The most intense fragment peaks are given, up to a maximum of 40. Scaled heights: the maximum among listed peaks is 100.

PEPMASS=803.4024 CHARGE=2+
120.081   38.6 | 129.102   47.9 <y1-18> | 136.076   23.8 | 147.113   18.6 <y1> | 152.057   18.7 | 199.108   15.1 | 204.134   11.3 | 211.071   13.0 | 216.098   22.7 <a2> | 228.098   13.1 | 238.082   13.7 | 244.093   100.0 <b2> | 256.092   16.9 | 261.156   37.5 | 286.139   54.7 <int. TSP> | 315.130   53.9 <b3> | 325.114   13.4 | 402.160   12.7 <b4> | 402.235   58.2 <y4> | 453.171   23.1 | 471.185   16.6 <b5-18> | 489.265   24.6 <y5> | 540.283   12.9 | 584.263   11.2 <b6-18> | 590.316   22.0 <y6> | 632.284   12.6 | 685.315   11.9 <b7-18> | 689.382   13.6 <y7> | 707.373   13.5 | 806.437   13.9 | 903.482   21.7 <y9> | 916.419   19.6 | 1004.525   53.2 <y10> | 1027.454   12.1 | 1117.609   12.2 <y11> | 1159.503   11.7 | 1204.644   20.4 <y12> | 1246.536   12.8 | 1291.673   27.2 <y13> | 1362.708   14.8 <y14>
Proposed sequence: [Carbamidomethyl]-ADASSLTVDVTSPASK
P(correct): 70%
Lower-ranked matches: other, probability 30%
Observed mass: 1604.790 Da

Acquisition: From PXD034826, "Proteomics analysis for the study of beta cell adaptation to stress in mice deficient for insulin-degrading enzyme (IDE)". Origin (species): Mus musculus. The study asks how deficiency of insulin-degrading enzyme (IDE) affects protein homeostasis and the unfolded protein response in pancreatic beta cells. Islets from three IDE knockout and three wild-type non-obese diabetic (NOD) mice were compared by label-free proteomics, each sample injected three times. Islets (~100 per mouse) lysed in RIPA, ethanol-precipitated, reduced/alkylated (TCEP/CAA), trypsin digested; nanoLC on 50 cm C18 column, 180 min gradient, Q Exactive Plus, top-10 data-dependent HCD, triplicate injections. Sample details: strain: NOD; material: pancreatic islets. For digestion, trypsin was used. Peaks come from MaxQuant's processed lists, in which most multiply charged fragments are given as 1+.